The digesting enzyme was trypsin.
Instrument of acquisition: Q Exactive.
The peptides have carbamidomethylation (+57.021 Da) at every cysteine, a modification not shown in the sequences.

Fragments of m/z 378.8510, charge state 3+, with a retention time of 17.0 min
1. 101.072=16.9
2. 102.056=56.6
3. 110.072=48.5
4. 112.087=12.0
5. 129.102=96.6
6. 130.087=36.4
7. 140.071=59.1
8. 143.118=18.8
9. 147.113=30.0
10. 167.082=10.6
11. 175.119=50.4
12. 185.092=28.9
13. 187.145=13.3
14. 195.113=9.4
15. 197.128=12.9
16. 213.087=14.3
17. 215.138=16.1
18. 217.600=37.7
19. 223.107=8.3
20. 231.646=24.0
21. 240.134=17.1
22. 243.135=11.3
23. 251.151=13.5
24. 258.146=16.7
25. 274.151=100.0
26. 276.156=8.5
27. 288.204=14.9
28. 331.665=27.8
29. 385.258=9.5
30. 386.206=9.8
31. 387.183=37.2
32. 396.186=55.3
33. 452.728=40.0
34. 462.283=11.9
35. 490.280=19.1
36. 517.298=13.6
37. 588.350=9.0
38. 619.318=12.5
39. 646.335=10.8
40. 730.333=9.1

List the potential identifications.
* ETLEDTRDR, probability 99%

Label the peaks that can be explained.
  175.119 y1
  274.151 y4^2
  331.665 y5^2
  396.186 y6^2
  452.728 y7^2
  387.183 y6-H2O^2
  213.087 b2-H2O
  102.056 a1
  112.087 immonium R-NH3